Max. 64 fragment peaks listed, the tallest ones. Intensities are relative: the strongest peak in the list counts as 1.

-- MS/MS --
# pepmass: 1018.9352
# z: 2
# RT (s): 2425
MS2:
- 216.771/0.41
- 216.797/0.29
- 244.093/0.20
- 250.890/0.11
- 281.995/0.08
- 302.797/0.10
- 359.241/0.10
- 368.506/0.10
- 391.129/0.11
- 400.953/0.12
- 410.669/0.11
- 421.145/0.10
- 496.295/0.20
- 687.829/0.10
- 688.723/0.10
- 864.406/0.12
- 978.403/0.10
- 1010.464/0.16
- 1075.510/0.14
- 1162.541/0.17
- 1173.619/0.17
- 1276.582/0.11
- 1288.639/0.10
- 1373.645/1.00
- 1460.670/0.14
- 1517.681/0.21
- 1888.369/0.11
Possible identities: {"DQM[Oxidation]EGSPNSSESFEHIAR": 0.99}
Modifications: oxidation on M3; Monoisotopic mass: 2035.8541 Da; Precursor mass error: +0.8 ppm; Explained intensity: 50%; Bonds covered: 10 of 17; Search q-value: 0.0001; From protein: Protein PRRC2C (Prrc2c, Q3TLH4); Organism: Mus musculus; Stretches of unproven order: D1-Q2, S10-E14, I16-R18
Matched peaks: {"359.24": "y3", "496.30": "y4", "1075.51": "y9", "1162.54": "y10", "1276.58": "y11", "1373.65": "y12", "1460.67": "y13", "1517.68": "y14", "244.09": "b2", "391.13": "b3"}

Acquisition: Sampled organism(s): Mus musculus. Sample conditions: strain: NRAS-mutated mouse melanoma cells; material: cultured melanoma cells; medium: HAM F-12 with 10% fetal bovine serum; extract: anti-ARAF immunoprecipitation, on-bead tryptic digest. Proteolytic enzyme: trypsin. The measurements used Q Exactive HF-X as the mass spectrometer and HCD for fragmentation.